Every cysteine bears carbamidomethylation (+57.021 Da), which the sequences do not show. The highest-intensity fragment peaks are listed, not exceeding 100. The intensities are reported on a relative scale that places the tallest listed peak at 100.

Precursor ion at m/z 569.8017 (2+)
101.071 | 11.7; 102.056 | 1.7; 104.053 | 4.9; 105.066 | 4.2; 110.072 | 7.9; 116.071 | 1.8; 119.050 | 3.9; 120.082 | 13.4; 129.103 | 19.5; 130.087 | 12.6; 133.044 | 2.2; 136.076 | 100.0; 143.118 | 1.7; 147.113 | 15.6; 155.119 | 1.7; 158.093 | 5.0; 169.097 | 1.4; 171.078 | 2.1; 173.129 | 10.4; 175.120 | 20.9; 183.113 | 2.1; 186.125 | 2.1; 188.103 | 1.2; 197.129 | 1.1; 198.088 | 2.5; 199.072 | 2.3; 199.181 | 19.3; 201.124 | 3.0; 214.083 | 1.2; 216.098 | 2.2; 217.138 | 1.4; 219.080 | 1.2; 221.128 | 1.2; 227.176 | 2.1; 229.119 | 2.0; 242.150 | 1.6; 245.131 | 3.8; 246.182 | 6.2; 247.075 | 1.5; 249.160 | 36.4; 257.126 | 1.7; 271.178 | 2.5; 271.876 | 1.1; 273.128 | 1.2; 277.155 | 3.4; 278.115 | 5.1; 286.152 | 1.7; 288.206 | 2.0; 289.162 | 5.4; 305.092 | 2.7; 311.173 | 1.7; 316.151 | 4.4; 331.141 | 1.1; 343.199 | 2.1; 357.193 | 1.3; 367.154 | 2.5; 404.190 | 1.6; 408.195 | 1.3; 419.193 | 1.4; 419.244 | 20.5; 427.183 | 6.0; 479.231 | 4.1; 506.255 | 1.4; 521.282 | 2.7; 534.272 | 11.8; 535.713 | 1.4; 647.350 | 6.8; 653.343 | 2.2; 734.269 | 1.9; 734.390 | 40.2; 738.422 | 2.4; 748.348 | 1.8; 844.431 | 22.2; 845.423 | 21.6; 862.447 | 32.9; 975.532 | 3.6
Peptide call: YLQSLDMLR [secure]
Modifications: none
Calculated mass: 1137.5852 Da
Explained intensity: 67%
Precursor neutral mass: 1137.589 Da
Order not shown by the fragments: S4-L5
Fragment ions:
101.071 → imm(Q)
104.053 → imm(M)
136.076 → imm(Y)
158.093 → y1-NH3
173.129 → int(SL-CO)
175.120 → y1
183.113 → int(SL-H2O)
188.103 → int(QS-CO)
198.088 → int(QS-H2O)
201.124 → int(SL)
216.098 → int(QS)
217.138 → int(ML-CO)
219.080 → int(DM-CO)
229.119 → int(LD)
242.150 → int(LQ)
245.131 → int(ML)
247.075 → int(DM)
249.160 → a2
271.178 → y2-NH3
277.155 → b2
288.206 → y2
316.151 → int(SLD)
419.244 → y3
534.272 → y4
734.390 → y6
844.431 → y7-H2O
845.423 → y7-NH3
862.447 → y7
975.532 → y8

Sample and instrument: Recorded for this sample: material: cell pellet. Protein digestion was performed with trypsin. Acquired on Q Exactive.